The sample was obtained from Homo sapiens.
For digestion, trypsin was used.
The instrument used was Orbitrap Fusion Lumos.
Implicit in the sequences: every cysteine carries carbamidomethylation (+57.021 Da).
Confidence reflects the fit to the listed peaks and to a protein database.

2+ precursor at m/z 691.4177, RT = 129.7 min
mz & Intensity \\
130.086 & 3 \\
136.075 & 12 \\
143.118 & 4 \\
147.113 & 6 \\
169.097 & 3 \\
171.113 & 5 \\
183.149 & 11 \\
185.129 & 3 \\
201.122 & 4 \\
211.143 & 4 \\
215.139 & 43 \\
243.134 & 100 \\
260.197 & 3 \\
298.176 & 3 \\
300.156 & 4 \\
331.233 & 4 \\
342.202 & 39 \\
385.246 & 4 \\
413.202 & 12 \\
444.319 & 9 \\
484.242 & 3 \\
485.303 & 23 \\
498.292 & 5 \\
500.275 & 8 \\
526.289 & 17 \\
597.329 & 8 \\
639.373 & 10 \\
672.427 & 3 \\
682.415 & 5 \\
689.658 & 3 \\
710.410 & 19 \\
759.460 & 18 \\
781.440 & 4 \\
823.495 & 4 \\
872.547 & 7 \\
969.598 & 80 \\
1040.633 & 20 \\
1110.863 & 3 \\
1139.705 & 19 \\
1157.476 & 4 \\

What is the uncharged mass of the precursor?
Multiplying (m/z − 1.00728) by 2 gives a neutral mass of 1380.821 Da.

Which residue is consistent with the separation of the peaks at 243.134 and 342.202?
Observed 99.068, residue mass 99.068, matched to valine (V).

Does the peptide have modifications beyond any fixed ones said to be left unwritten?
Nope.

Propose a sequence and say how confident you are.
{"LEVAPISDIIAIK": 0.99}

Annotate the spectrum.
147.113 (y1), 260.197 (y2), 331.233 (y3), 444.319 (y4), 672.427 (y6), 759.460 (y7), 872.547 (y8), 969.598 (y9), 485.303 (y9^2+), 1040.633 (y10), 1139.705 (y11), 243.134 (b2), 342.202 (b3), 710.410 (b7), 130.086 (y1-NH3), 215.139 (a2), 682.415 (precursor-H2O^2+), 143.118 (VA-CO internal), 169.097 (AP internal), 171.113 (VA internal), 183.149 (PI-CO internal), 185.129 (IA internal), 201.122 (IS internal), 211.143 (PI internal), 298.176 (PIS internal), 300.156 (EVA internal), 413.202 (PISD internal), 526.289 (PISDI internal), 639.373 (PISDII internal)

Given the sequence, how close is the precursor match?
The m/z should be 691.4187 in theory, so the error is -1.4 ppm.

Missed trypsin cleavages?
No site was missed.

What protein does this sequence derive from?
Electron transfer flavoprotein subunit alpha, mitochondrial (ETFA, P13804), residues 127 to 139.

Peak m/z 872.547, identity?
m/z 872.547 is identified as y8, representing the last 8 residues (ISDIIAIK), charge 1+.